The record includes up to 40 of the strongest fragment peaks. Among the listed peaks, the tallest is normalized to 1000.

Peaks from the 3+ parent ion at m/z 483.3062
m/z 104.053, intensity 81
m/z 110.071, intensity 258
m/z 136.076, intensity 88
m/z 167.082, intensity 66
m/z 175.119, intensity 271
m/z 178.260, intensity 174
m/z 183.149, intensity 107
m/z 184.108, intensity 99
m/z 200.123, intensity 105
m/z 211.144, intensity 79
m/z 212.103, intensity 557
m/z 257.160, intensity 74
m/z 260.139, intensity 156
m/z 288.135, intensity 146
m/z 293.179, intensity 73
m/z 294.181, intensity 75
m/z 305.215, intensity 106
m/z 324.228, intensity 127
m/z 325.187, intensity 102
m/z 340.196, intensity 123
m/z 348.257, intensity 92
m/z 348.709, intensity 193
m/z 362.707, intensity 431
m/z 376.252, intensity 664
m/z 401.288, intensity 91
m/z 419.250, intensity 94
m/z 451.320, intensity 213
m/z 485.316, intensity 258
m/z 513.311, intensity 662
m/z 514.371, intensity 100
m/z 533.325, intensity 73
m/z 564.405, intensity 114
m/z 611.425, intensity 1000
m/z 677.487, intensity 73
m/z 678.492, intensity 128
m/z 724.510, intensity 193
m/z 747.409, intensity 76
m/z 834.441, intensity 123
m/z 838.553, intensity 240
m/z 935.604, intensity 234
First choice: [+304.2071]-AHPNLPILIR 0.99
Modifications: a TMTpro tag on the N-terminus
Backbone bonds with an ion: 8 of 9
Protein: NADH dehydrogenase [ubiquinone] 1 alpha subcomplex subunit 2 (Ndufa2, Q9CQ75)
Residues: 47-56
Explained peaks:
| m/z | ion |
|---|---|
| 110.071 | immonium H |
| 175.119 | y1 |
| 183.149 | internal LP-CO |
| 184.108 | internal PN-CO |
| 211.144 | internal LP |
| 212.103 | internal PN |
| 257.160 | b2 2+ |
| 305.215 | intact tag |
| 324.228 | internal LPI |
| 325.187 | internal PNL |
| 348.257 | a1 |
| 362.707 | b4 2+ |
| 376.252 | b1 |
| 401.288 | y3 |
| 419.250 | b5 2+ |
| 485.316 | a2 |
| 513.311 | b2 |
| 514.371 | y4 |
| 611.425 | y5 |
| 724.510 | y6 |
| 838.553 | y7 |
| 935.604 | y8 |

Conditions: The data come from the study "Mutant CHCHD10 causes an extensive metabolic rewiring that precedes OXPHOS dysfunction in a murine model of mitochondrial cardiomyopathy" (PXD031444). Derived from Mus musculus. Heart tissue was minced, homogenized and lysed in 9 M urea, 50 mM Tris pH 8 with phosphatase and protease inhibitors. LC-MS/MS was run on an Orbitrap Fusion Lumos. Conditions of this sample: material: heart. Digest: trypsin. Instrument: Orbitrap Fusion Lumos (fragmentation by HCD).